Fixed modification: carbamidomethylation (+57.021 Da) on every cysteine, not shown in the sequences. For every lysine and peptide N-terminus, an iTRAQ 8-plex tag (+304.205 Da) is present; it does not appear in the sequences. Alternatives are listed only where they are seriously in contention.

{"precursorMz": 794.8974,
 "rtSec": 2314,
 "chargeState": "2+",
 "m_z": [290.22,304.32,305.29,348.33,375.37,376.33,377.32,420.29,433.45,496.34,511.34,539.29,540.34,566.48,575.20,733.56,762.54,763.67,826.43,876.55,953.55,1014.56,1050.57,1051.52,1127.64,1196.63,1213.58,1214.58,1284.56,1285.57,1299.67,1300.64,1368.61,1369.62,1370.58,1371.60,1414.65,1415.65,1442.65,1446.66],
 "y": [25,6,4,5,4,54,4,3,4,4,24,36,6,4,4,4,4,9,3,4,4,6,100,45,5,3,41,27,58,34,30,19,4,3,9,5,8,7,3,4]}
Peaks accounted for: [(290.22, "y2 +DR"), (575.20, "y5 +IGD"), (953.55, "y8 +YSQ"), (1050.57, "y9 +P"), (1213.58, "y10 +Y"), (376.33, "b1 +A"), (539.29, "b2 +Y"), (1014.56, "b6"), (1127.64, "b7 +I"), (1299.67, "b9 +GD"), (1414.65, "b10 +D"), (1196.63, "y10-17"), (348.33, "a1"), (511.34, "a2"), (377.32, "b1 13C"), (540.34, "b2 13C"), (1051.52, "y9 13C"), (1214.58, "y10 13C"), (1300.64, "b9 13C"), (1415.65, "b10 13C")]
Best match: AYPYSQIGDDR
Match probability: 99%
PTMs: only the fixed ones; Elemental formula: C63[13C]7H105N18[15N]O23; Calculated monoisotopic mass: 1587.7836 Da; Intensity explained: 72%; Cleavages seen: 7 of 10; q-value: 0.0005; From protein: CCAAT/enhancer-binding protein zeta (Cebpz, D3ZNU1); Observed mass: 1587.780 Da; Residues whose order the peaks leave open: Y4-Q6, G8-D9

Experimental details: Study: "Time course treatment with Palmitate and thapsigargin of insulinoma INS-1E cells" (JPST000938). Sample source (organism): Rattus rattus. Enzymatic digestion was performed using trypsin. Note that the data were acquired on LTQ Orbitrap Velos with CID fragmentation. Fragment tolerance: 0.5 m/z.